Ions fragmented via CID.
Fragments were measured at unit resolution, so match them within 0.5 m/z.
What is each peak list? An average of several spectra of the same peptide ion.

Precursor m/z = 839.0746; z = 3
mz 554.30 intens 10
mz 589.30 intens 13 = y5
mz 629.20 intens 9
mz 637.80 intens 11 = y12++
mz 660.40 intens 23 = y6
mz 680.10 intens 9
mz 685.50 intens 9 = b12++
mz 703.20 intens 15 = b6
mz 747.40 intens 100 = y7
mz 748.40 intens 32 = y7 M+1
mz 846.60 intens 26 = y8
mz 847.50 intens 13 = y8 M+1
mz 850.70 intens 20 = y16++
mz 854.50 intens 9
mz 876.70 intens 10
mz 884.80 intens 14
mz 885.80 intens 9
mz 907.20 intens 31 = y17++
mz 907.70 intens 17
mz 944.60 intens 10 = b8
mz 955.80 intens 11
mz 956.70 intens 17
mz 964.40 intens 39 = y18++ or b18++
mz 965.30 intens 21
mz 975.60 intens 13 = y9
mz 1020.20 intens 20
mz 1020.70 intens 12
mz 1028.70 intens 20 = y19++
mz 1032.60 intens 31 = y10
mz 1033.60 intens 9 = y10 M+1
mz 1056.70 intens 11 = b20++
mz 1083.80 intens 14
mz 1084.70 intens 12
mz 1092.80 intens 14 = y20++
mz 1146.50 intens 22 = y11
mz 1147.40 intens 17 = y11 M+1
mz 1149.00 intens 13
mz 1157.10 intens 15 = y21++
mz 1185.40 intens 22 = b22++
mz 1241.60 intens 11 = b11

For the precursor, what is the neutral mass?
Applying (m/z − 1.00728) × 3 yields 2514.202 Da.

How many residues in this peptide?
Residue count: 23.

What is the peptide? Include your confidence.
AMEQQDIKPTVQNGEVSANAEQK (0.99)